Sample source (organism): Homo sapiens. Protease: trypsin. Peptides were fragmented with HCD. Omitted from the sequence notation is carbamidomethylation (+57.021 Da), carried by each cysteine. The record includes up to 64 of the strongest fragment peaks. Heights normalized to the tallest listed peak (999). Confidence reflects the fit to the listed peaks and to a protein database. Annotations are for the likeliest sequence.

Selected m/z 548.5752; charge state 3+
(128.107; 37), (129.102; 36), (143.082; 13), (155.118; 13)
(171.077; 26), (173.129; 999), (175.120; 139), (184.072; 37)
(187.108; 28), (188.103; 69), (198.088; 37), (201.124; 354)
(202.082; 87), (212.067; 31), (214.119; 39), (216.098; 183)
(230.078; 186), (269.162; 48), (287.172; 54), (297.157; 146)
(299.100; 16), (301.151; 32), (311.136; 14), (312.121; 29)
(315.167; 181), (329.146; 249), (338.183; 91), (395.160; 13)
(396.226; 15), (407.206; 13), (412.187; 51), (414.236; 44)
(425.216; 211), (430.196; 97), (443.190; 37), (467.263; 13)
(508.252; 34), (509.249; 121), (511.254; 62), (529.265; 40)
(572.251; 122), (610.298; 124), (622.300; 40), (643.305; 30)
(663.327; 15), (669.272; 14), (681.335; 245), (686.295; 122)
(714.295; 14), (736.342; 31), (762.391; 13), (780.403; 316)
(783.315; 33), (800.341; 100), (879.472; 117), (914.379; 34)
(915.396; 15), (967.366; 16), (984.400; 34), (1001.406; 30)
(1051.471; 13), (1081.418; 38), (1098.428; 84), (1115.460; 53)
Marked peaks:
173.129  a2
175.120  y1
184.072  internal-NS-H2O
201.124  b2
202.082  internal-NS
214.119  internal-VN
230.078  internal-ND
287.172  a3
297.157  b3-H2O
301.151  internal-VNS
315.167  b3
329.146  internal-VND
338.183  y2
407.206  y3-H2O
412.187  b4-H2O
425.216  y3
430.196  b4
443.190  internal-NDVN
508.252  y4-CH4SO
511.254  b5-H2O
529.265  b5
572.251  y4
622.300  y5-CH4SO
643.305  b6
669.272  y5-NH3
686.295  y5
736.342  y6-CH4SO
783.315  y6-NH3
800.341  y6
914.379  y7
1001.406  y8
1098.428  y9-NH3
1115.460  y9
Candidates:
1. TVNDVNSNNNM(ox)SYR	near certain
Mods: oxidation on M11
Chemical formula: C64H102N22O27S
Theoretical neutral mass: 1642.7005 Da
Precursor mass error: +2.0 ppm
Intensity explained: 69%